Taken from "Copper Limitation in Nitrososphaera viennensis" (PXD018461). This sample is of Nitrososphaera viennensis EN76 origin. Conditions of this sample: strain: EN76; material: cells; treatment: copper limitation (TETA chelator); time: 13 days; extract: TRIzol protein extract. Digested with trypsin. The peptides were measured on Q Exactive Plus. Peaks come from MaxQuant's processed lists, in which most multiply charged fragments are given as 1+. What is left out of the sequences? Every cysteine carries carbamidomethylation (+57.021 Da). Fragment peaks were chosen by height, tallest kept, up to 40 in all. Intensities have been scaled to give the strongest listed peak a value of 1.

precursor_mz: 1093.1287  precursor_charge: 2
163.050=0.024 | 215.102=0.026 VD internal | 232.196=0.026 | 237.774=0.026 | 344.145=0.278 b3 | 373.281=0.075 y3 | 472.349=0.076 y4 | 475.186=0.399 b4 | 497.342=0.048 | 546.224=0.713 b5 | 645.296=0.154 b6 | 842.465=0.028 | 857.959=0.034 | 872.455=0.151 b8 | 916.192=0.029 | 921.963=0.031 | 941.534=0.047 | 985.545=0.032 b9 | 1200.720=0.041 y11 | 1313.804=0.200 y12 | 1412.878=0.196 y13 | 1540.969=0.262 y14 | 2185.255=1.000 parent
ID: [Acetyl]-SVDMAVKVLDESLGKVVLIK (90%)
Modifications: acetylation on the N-terminus
Chemical formula: C98H173N23O30S
Precursor mass error: -0.5 ppm
Share of listed intensity explained: 93%
Backbone bonds with an ion: 9 of 19
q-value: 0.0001
Neutral mass: 2184.243 Da
Order taken from the database: S1-D3, D10-V16, L18-K20